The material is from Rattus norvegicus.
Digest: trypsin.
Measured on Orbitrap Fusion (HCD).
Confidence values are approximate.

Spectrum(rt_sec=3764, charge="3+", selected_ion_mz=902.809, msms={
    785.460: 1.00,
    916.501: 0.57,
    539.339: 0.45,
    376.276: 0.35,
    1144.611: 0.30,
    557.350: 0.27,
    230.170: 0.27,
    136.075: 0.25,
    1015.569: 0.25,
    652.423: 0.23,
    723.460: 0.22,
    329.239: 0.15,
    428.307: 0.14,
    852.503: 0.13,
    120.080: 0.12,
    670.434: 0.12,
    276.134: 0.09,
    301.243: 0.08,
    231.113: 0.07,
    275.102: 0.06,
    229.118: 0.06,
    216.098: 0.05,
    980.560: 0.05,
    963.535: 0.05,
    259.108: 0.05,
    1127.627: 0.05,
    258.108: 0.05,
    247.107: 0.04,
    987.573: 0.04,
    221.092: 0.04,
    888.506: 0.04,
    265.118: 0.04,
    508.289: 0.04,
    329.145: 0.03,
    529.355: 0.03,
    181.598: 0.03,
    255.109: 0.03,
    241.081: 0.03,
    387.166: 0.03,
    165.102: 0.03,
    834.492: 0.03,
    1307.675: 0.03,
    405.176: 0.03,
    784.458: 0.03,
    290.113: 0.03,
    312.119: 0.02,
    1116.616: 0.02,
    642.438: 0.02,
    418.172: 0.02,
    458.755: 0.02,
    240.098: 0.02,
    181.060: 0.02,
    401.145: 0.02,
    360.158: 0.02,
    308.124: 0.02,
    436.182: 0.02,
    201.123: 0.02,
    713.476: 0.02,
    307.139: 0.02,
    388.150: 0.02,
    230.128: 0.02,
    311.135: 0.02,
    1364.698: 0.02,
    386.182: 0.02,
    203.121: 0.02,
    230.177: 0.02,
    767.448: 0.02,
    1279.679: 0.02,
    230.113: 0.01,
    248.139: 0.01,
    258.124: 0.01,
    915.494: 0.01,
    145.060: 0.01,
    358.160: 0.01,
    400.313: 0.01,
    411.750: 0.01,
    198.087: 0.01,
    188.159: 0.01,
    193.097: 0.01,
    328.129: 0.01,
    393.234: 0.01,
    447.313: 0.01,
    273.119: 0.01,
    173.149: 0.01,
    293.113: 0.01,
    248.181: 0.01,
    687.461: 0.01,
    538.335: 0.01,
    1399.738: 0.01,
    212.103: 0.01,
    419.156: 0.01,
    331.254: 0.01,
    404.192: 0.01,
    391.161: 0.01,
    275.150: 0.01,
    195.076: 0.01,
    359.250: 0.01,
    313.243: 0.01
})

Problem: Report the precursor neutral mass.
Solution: It comes to 2705.405 Da, via (m/z − 1.00728) × 3.

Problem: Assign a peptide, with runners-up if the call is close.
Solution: [+229.1629]-VVELDMVEYGSQFQEALYK[+229.1629]
Certainty: confident
Alternatives: none found

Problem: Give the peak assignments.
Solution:
mz,ion
120.08,immonium F
136.08,immonium Y
145.06,internal-GS
193.10,internal-YG-CO
198.09,internal-SQ-H2O
201.12,internal-VE-CO
216.10,internal-SQ
221.09,internal-YG
229.12,internal-VE
230.11,internal-QE-CO
230.17,cleaved tag
240.10,internal-QE-H2O
248.14,internal-QF-CO
255.11,internal-GSQ-H2O
258.11,internal-QE
265.12,internal-EY-CO
273.12,internal-GSQ
275.10,internal-EY-H2O
276.13,internal-QF
290.11,internal-YGS-H2O
293.11,internal-EY
301.24,a1
308.12,internal-YGS
311.14,internal-QEA-H2O
329.15,internal-QEA
329.24,b1
358.16,internal-ELD
359.25,y1-NH3
360.16,internal-LDM
376.28,y1
387.17,internal-FQE-H2O
400.31,a2
404.19,internal-QFQ
405.18,internal-FQE
428.31,b2
436.18,internal-YGSQ
529.36,a3
539.34,y2
557.35,b3
642.44,a4
652.42,y3
670.43,b4
723.46,y4
767.45,b5-H2O
785.46,b5
834.49,y5-H2O
852.50,y5
888.51,a6
916.50,b6
963.54,y6-NH3
980.56,y6
987.57,a7
1015.57,b7
1116.62,a8
1127.63,y7
1144.61,b8
1279.68,a9
1307.68,b9
1364.70,b10
1399.74,y10

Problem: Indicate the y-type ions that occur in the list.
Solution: y1, y2, y3, y4, y5, y6, y7 and y10.

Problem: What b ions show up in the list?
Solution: b1, b2, b3, b4, b5, b6, b7, b8, b9 and b10.